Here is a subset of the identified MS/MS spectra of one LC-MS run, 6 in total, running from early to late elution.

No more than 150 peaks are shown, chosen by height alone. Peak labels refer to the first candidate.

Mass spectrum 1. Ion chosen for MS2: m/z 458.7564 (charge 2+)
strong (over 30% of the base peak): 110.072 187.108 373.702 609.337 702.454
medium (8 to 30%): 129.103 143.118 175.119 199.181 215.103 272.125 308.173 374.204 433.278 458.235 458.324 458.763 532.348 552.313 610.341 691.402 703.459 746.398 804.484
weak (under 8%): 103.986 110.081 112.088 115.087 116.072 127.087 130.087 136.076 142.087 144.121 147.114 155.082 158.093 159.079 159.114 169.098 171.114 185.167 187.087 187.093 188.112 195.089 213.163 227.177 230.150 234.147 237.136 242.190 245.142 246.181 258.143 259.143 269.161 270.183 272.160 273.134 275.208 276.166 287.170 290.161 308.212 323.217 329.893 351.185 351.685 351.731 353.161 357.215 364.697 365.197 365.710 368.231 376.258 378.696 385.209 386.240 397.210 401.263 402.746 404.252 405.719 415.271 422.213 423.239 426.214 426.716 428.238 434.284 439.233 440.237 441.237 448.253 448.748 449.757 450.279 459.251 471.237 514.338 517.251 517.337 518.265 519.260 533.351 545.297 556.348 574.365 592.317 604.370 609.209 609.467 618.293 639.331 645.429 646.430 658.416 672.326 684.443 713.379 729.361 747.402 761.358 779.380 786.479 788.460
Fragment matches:
| m/z | ion |
|---|---|
| 373.702 | y6++ |
| 609.337 | y5 |
| 110.072 | immonium H |
| 746.398 | y6 |
| 374.204 | y6++ isotope |
| 143.118 | a2 |
| 610.341 | y5 isotope |
| 308.173 | b3 |
| 175.119 | y1 |
| 552.313 | y4 |
| 290.161 | b3-H2O |
| 423.239 | y7++ |
| 747.402 | y6 isotope |
| 439.233 | y3 |
| 195.089 | internal-HG |
| 171.114 | b2 |
| 364.697 | y6-H2O++ |
| 729.361 | y6-NH3 |
| 136.076 | immonium Y |
| 158.093 | y1-NH3 |
| 365.197 | y6-H2O++ isotope |
| 237.136 | internal-VH |
| 449.757 | precursor-H2O++ |
| 259.143 | y2-NH3 |
| 112.088 | immonium R-NH3 |
| 471.237 | internal-HGLY |
| 276.166 | y2 |
| 440.237 | y3 isotope |
| 592.317 | y5-NH3 |
| 144.121 | a2 isotope |
Call: AVHGLYTR - 99%
Precursor error: +6.1 ppm
Probably co-isolated: DVGLVGTKK (2+), giving y1 147.114, b2 215.103, b3 272.125, y2 275.208, y3 376.258, b4 385.209, y4 433.278, y5 532.348, y6 645.429, y7 702.454

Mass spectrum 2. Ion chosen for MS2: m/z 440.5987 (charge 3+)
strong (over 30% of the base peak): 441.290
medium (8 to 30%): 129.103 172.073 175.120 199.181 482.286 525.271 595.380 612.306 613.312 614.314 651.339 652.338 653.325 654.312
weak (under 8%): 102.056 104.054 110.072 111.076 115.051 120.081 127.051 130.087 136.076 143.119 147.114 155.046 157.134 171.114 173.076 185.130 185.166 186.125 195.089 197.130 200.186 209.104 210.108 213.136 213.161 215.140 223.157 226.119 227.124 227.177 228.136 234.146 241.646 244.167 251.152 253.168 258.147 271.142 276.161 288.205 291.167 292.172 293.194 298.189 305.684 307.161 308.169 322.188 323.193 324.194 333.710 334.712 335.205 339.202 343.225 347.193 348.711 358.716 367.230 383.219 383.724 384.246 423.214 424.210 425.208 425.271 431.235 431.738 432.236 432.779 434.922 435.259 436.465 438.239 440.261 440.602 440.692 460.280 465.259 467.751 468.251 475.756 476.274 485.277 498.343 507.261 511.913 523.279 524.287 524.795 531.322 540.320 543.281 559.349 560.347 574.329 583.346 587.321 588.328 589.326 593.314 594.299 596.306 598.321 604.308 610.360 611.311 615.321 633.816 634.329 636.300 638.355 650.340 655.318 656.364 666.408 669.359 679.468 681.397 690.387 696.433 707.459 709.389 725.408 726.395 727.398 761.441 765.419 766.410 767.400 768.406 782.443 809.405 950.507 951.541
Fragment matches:
| m/z | ion |
|---|---|
| 129.103 | y1-H2O |
| 460.280 | y4 |
| 147.114 | y1 |
| 559.349 | y5 |
| 434.922 | precursor-NH3+++ |
| 347.193 | y3 |
| 130.087 | y1-NH3 |
| 950.507 | y8 |
| 690.387 | y6 |
| 258.147 | y2-H2O |
| 104.054 | immonium M |
| 136.076 | immonium Y |
| 761.441 | b6 |
| 102.056 | immonium E |
| 475.756 | y8++ |
| 276.161 | y2 |
| 440.602 | precursor+++ |
Call: KLKPYMVLAEK - 90%
Precursor error: +4.5 ppm
Probably co-isolated: ELKGDIAIGHIR (3+), giving y1 175.120, y2 288.205, y4 482.286, b5 543.281, b6 656.364, y6 666.408, b7 727.398, y9 951.541

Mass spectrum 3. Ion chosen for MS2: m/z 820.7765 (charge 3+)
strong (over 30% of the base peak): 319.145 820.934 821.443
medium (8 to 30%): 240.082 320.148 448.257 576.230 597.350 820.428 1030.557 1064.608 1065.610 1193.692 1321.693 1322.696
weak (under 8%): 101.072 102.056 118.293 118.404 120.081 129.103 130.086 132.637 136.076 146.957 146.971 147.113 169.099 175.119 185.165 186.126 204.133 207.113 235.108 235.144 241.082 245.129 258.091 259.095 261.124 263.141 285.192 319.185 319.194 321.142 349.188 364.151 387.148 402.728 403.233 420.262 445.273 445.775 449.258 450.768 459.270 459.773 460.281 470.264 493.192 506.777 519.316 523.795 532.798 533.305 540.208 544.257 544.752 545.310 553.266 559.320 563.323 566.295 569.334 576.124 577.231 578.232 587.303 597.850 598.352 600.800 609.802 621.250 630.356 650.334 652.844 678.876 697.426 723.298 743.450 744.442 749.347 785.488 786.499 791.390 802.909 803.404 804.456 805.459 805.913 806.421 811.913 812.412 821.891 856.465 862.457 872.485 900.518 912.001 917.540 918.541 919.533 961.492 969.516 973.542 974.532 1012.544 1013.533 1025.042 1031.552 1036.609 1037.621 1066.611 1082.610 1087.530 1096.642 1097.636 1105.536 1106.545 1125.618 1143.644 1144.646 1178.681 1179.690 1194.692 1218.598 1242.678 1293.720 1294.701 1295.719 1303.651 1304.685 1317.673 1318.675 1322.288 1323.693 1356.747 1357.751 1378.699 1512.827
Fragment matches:
| m/z | ion |
|---|---|
| 1030.557 | y9 |
| 1143.644 | y10 |
| 1031.552 | y9 isotope |
| 136.076 | immonium Y |
| 743.450 | y6 |
| 1144.646 | y10 isotope |
| 973.542 | y8 |
| 630.356 | y5 |
| 872.485 | y7 |
| 175.119 | y1 |
| 1218.598 | b11 |
| 1317.673 | b12 |
| 1012.544 | y9-H2O |
| 235.108 | b2 |
| 544.257 | b10-H2O++ |
| 600.800 | b11-H2O++ |
| 207.113 | a2 |
| 553.266 | b10++ |
| 621.250 | b5 |
| 912.001 | y17-NH3++ |
| 102.056 | immonium E |
| 364.151 | b3 |
| 1105.536 | b10 |
| 1125.618 | y10-H2O |
| 544.752 | b10-NH3++ |
| 609.802 | b11++ |
| 1318.675 | b12 isotope |
| 749.347 | b6 |
| 1013.533 | y9-NH3 |
| 493.192 | b4 |
| 101.072 | immonium Q |
| 1106.545 | b10 isotope |
| 563.323 | y10-H2O++ |
| 650.334 | b12-H2O++ |
| 506.777 | y9-H2O++ |
Call: YAEEQKPGTTLVIGTEINLVER - 90%
Precursor error: +6.9 ppm
Probably co-isolated: KGVYPPVDILPSLSR (2+), giving b2 186.126, b3 285.192, b4 448.257, b5 545.310, y5 559.320, y7 785.488, y8 900.518, y10 1096.642, y11 1193.692, y12 1356.747

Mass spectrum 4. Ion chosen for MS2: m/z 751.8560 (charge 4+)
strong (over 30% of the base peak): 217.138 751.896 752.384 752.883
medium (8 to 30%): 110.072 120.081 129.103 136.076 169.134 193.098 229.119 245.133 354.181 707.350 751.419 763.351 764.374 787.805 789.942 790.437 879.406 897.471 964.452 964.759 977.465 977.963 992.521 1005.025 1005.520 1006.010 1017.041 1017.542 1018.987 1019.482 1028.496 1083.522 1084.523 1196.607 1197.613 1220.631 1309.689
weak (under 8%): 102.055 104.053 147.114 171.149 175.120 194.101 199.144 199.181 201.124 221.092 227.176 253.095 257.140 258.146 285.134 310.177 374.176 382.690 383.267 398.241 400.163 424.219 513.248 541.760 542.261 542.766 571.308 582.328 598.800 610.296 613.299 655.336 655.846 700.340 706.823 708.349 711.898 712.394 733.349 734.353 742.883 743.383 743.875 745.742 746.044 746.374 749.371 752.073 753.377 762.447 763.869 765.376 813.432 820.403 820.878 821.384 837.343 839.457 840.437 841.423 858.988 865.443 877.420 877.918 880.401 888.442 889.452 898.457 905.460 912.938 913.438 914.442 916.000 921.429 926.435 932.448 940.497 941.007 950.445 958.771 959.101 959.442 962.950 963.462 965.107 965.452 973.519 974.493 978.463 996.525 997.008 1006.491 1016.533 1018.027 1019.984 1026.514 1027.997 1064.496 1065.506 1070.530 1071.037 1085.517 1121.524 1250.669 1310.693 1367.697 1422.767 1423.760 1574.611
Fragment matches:
| m/z | ion |
|---|---|
| 110.072 | immonium H |
| 129.103 | y1-H2O |
| 764.374 | y6 |
| 879.406 | y7 |
| 977.465 | b16++ |
| 136.076 | immonium Y |
| 1019.482 | b17-H2O++ isotope |
| 977.963 | b16++ isotope |
| 707.350 | y5 |
| 1018.987 | b17-H2O++ |
| 354.181 | y5++ |
| 120.081 | immonium F |
| 229.119 | b2 |
| 964.452 | y24+++ |
| 763.351 | b12++ |
| 1028.496 | b17++ isotope |
| 1019.984 | b17-H2O++ 2nd isotope |
| 912.938 | b15++ |
| 424.219 | y3 |
| 201.124 | a2 |
| 1016.533 | b8 |
| 765.376 | y6 isotope |
| 877.420 | b14++ |
| 1027.997 | b17++ |
| 978.463 | b16++ 2nd isotope |
| 610.296 | y4 |
| 147.114 | y1 |
| 708.349 | y5 isotope |
| 877.918 | b14++ isotope |
| 921.429 | y16-H2O++ |
| 950.445 | y8 |
| 913.438 | b15++ isotope |
| 374.176 | y6-NH3++ |
| 932.448 | y8-H2O |
| 888.442 | b7 |
| 889.452 | b7 isotope |
| 102.055 | immonium E |
| 310.177 | y2 |
| 382.690 | y6++ |
Call: IDENIFRQEGWHIDAETADGPWNYK - 99%
Precursor error: +5.4 ppm
Probably co-isolated: LMESDVGVIILGEGNLTHEAR (3+), giving y1 175.120, b2 245.133, y7 840.437, y10 1083.522, y11 1196.607, y12 1309.689, y13 1422.767

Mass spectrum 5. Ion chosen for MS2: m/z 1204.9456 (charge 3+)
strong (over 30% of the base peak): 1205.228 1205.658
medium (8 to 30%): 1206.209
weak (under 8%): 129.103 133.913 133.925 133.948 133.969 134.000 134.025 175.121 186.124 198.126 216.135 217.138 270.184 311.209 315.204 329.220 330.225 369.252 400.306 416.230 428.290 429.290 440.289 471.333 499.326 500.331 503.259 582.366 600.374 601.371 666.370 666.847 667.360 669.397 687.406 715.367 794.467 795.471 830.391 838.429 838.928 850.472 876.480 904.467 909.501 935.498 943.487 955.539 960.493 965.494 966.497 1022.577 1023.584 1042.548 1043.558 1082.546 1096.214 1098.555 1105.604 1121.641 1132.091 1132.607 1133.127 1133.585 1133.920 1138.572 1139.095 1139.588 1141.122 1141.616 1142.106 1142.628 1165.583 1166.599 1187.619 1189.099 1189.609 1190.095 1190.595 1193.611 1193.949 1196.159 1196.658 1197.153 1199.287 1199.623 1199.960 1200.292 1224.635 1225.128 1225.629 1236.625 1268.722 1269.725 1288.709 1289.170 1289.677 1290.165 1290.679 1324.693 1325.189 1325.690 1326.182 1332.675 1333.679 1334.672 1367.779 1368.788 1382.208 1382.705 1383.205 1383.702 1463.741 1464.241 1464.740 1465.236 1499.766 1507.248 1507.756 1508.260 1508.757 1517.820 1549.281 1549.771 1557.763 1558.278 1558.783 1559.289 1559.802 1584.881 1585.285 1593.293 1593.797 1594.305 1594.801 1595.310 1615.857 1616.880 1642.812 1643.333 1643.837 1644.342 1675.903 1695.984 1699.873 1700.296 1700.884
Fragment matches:
| m/z | ion |
|---|---|
| 216.135 | b2 |
| 1332.675 | y12 |
| 1199.623 | precursor-NH3+++ isotope |
| 1464.241 | y27++ isotope |
| 1333.679 | y12 isotope |
| 1464.740 | y27++ 2nd isotope |
| 1199.287 | precursor-NH3+++ |
| 329.220 | b3 |
| 1325.189 | y25++ isotope |
| 428.290 | b4 |
| 1382.705 | y26++ isotope |
| 1383.205 | y26++ 2nd isotope |
| 499.326 | b5 |
| 1325.690 | y25++ 2nd isotope |
| 1199.960 | precursor-NH3+++ 2nd isotope |
| 1225.128 | y23++ isotope |
| 311.209 | b3-H2O |
| 600.374 | b6 |
| 1225.629 | y23++ 2nd isotope |
| 1189.609 | b23++ |
| 1200.292 | precursor-NH3+++ 3rd isotope |
| 1465.236 | y27++ 3rd isotope |
| 1383.702 | y26++ 3rd isotope |
| 1334.672 | y12 2nd isotope |
| 1507.248 | y28++ |
| 1463.741 | y27++ |
| 1557.763 | y29++ |
| 1324.693 | y25++ |
| 1382.208 | y26++ |
| 687.406 | b7 |
| 1593.293 | y30++ |
| 503.259 | y5 |
| 965.494 | b9 |
| 1326.182 | y25++ 3rd isotope |
| 582.366 | b6-H2O |
| 935.498 | y9 |
| 1224.635 | y23++ |
| 838.928 | y16++ isotope |
| 669.397 | b7-H2O |
| 850.472 | b8 |
| 500.331 | b5 isotope |
| 429.290 | b4 isotope |
| 838.429 | y16++ |
| 1165.583 | b11 |
| 960.493 | y18++ |
| 1189.099 | y22++ |
| 1132.091 | b22-H2O++ |
| 1289.170 | y24++ |
| 1098.555 | y10 |
| 1138.572 | y21++ |
| 966.497 | b9 isotope |
| 1236.625 | b12 |
| 217.138 | b2 isotope |
| 471.333 | a5 |
| 330.225 | b3 isotope |
| 175.121 | y1 |
| 1517.820 | y14 |
| 198.126 | b2-H2O |
| 416.230 | y4 |
| 1642.812 | y31++ |
| 666.847 | y12++ |
| 1499.766 | y14-H2O |
Call: SKIVATSYDAEATLNELMGTGKPHYTAFISGPSR - 99%
Precursor error: +6.1 ppm

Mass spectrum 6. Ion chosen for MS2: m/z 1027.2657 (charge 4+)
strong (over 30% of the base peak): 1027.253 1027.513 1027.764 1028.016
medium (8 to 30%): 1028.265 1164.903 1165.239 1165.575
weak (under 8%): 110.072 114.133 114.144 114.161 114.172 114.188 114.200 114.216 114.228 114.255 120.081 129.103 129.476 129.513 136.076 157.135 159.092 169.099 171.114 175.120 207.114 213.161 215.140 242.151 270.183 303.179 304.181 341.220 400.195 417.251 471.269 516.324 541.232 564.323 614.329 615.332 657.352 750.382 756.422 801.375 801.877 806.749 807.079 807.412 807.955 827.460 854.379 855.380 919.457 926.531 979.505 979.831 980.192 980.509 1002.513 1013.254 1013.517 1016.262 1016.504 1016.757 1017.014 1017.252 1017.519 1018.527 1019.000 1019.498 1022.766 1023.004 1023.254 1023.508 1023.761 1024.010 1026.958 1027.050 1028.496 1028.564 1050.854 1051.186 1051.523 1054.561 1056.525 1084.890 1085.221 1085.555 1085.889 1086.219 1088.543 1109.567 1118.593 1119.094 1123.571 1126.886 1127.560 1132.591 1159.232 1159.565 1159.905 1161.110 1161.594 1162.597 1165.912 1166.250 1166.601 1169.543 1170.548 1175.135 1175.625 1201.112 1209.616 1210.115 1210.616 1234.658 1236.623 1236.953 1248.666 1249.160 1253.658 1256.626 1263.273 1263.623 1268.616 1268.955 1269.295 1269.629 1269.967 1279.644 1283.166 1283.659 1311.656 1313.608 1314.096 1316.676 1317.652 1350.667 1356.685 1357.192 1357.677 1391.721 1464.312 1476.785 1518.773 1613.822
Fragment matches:
| m/z | ion |
|---|---|
| 1027.513 | precursor++++ isotope |
| 1027.764 | precursor++++ 2nd isotope |
| 1028.016 | precursor++++ 3rd isotope |
| 1027.253 | precursor++++ |
| 1165.239 | b30+++ isotope |
| 1165.575 | b30+++ 2nd isotope |
| 1164.903 | b30+++ |
| 614.329 | y5 |
| 1268.955 | b33+++ isotope |
| 1269.295 | b33+++ 2nd isotope |
| 303.179 | y2 |
| 1165.912 | b30+++ 3rd isotope |
| 1269.629 | b33+++ 3rd isotope |
| 1209.616 | b20++ |
| 1085.221 | y28+++ isotope |
| 1268.616 | b33+++ |
| 1023.508 | precursor-NH3++++ 2nd isotope |
| 1023.254 | precursor-NH3++++ isotope |
| 1210.115 | b20++ isotope |
| 1085.555 | y28+++ 2nd isotope |
| 1023.004 | precursor-NH3++++ |
| 1023.761 | precursor-NH3++++ 3rd isotope |
| 615.332 | y5 isotope |
| 854.379 | b7 |
| 1084.890 | y28+++ |
| 120.081 | immonium F |
| 1085.889 | y28+++ 3rd isotope |
| 1210.616 | b20++ 2nd isotope |
| 175.120 | y1 |
| 979.831 | y25+++ |
| 801.375 | b13++ |
| 855.380 | b7 isotope |
| 304.181 | y2 isotope |
| 1051.186 | b27+++ isotope |
| 1051.523 | b27+++ 2nd isotope |
| 1050.854 | b27+++ |
| 1022.766 | precursor-H2O++++ |
| 1317.652 | y23++ |
| 400.195 | b3 |
| 801.877 | b13++ isotope |
| 1088.543 | b28+++ |
Call: RNEQNPDVTDRFELFITGRELANAFSELNDPVDQR - 90%
Precursor error: +10.9 ppm

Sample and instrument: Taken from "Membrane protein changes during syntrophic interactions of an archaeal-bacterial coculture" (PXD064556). The study covers Nitratidesulfovibrio vulgaris str. Hildenborough and Methanococcus maripaludis S2. Sample conditions: material: whole cells; medium: CCMA medium, anaerobic, 37 °C; time: stationary phase. Enzyme: trypsin. Instrument: Orbitrap Exploris 480 (fragmentation by HCD).